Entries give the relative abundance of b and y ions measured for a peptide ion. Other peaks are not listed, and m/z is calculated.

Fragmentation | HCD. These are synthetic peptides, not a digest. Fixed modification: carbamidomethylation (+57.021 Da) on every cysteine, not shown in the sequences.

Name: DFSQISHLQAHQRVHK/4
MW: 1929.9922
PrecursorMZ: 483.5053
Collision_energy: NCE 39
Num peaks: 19
147.113 63 y1
263.103 42 b2
284.172 38 y2
383.240 7 y3
402.733 10 y6²⁺
418.571 14 y10³⁺
438.252 12 y7²⁺
447.581 16 y11³⁺
485.276 11 y12³⁺
502.281 17 y8²⁺
558.823 55 y9²⁺
627.352 53 y10²⁺
667.400 50 y5
670.868 100 y11²⁺
727.410 39 y12²⁺
804.459 49 y6
875.496 66 y7
1003.554 49 y8
1116.638 34 y9

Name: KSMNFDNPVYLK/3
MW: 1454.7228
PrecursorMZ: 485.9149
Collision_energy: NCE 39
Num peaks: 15
147.113 100 y1
174.091 2 b3²⁺
216.134 8 b2
260.197 65 y2
310.194 17 y5²⁺
347.175 22 b3
423.260 58 y3
461.218 26 b4
522.329 28 y4
608.286 16 b5
619.381 68 y5
723.313 26 b6
733.424 5 y6
837.356 12 b7
848.451 4 y7

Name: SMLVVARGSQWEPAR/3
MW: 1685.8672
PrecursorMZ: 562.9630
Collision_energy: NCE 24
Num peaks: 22
175.119 1 y1
219.080 27 b2
329.669 1 y5²⁺
332.164 20 b3
343.209 5 y3
393.698 1 y6²⁺
431.232 7 b4
472.251 2 y4
530.301 1 b5
543.776 3 y9²⁺
579.294 21 y10²⁺
628.828 90 y11²⁺
658.331 4 y5
672.840 1 b12²⁺
678.363 86 y12²⁺
734.905 100 y13²⁺
757.439 1 b7
786.389 1 y6
800.425 1 y14²⁺
901.492 1 b9
930.443 1 y8
1029.551 2 b10

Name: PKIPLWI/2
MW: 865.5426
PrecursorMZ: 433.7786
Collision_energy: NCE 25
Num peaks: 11
132.102 81 y1
226.155 49 b2
318.181 85 y2
339.239 62 b3
368.231 93 b6²⁺
436.292 36 b4
528.318 36 y4
549.376 100 b5
641.402 32 y5
735.455 92 b6
769.497 15 y6

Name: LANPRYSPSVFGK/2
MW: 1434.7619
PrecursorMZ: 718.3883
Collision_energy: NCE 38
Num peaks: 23
147.113 48 y1
185.128 13 b2
204.134 100 y2
299.171 7 b3
351.203 67 y3
401.714 2 b7²⁺
450.271 2 y4
493.756 2 b9²⁺
552.325 12 b5
569.306 2 y10²⁺
634.356 6 y6
661.846 2 y12²⁺
715.389 2 b6
721.388 2 y7
802.421 23 b7
884.451 5 y8
986.505 62 b9
1040.552 3 y9
1085.574 41 b10
1137.605 10 y10
1232.642 12 b11
1251.648 6 y11
1289.664 9 b12